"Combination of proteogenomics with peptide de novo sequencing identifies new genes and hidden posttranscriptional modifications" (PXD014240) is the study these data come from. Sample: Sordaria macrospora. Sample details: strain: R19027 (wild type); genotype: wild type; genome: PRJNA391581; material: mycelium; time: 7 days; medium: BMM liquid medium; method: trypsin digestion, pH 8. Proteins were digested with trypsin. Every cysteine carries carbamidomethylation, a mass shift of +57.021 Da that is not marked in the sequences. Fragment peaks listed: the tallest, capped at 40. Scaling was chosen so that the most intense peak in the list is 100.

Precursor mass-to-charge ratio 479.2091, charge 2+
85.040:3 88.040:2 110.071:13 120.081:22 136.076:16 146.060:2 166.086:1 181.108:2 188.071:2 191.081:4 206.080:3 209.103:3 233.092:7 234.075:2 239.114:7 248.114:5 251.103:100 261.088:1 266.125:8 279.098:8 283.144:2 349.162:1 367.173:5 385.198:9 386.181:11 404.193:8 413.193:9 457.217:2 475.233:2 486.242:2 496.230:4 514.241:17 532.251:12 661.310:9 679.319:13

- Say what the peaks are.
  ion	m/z
y1	166.09
y3	404.19
y4	475.23
y5	532.25
y6	679.32
b2	279.10
y3-H2O	386.18
y4-H2O	457.22
y5-H2O	514.24
y6-H2O	661.31
b2-H2O	261.09
a1	88.04
a2	251.10
int AH-CO	181.11
int AH	209.10
int HT	239.11
int GAH	266.13
int GAHT	367.17
int FGAH	413.19
immonium H	110.07
immonium F	120.08
immonium Y	136.08

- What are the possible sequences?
  DYFGAHTF
Reliability: very strong, 99%

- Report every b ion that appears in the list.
  b2.

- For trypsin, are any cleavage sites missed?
  No missed cleavages.

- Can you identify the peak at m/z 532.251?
  The ion y5 gives the peak at m/z 532.251; it corresponds to the last 5 residues (GAHTF), charge 1+.

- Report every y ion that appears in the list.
  y1, y3, y4, y5 and y6.